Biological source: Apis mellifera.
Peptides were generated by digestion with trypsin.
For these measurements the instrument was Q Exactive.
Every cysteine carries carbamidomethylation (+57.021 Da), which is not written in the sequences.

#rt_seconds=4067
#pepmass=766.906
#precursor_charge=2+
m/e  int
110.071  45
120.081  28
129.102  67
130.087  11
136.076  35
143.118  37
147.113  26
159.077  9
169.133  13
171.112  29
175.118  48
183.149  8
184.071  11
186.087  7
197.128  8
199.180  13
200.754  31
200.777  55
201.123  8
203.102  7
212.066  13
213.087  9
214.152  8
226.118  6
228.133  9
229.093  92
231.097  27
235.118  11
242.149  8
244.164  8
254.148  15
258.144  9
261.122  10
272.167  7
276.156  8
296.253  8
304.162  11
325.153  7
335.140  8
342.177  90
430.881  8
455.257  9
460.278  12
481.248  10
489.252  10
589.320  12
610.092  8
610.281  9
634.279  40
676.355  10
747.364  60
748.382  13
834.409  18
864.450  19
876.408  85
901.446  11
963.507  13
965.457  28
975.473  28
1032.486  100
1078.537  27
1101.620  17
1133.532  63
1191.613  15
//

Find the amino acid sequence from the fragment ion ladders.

With a charge of 2+, the precursor at m/z 766.906 amounts to 1531.797 Da as a neutral molecule.

Take water plus a proton (19.018) as the start and read the y series from the C-terminus:
y1 147.113: +128.095 = K
y2 276.156: +129.043 = E
y4 460.278: +184.122 = tentatively A + L/I, order unknown
y5 589.320: +129.042 = E
y6 676.355: +87.035 = S
y8 834.409: +158.054 = tentatively A + S, or G + T, order unknown
y9 965.457: +131.048 = M
y10 1078.537: +113.080 = L/I
y11 1191.613: +113.076 = L/I
Delta mass, final y ion to intact peptide (MH+): 341.19 = an unread stretch

Reading from the N-terminal end, the b series starts at a proton (1.007):
b2 229.093: +228.086 = tentatively M + P, or N + N, order unknown
b3 342.177: +113.084 = L/I
b4 455.257: +113.080 = L/I

So far the sequence reads [228.086 Da]LLLM[158.054 Da]SE[184.122 Da]EK, with masses in place of the unread parts. Each L may be isoleucine.

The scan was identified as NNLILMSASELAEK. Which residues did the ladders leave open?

228.086 Da is NN, whose residues add up to 228.086.
158.054 Da is SA, whose residues add up to 158.069.
184.122 Da is LA, whose residues add up to 184.121.
Calculated mass 1531.792 Da; observed 1531.797 Da.

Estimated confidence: 0.99
Assigned peaks: 129.102: y1-H2O | 130.087: y1-NH3 | 147.113: y1 | 212.066: b2-NH3 | 229.093: b2 | 258.144: y2-H2O | 276.156: y2 | 325.153: b3-NH3 | 342.177: b3 | 455.257: b4 | 460.278: y4 | 589.320: y5 | 676.355: y6 | 834.409: y8 | 965.457: y9 | 1078.537: y10 | 1191.613: y11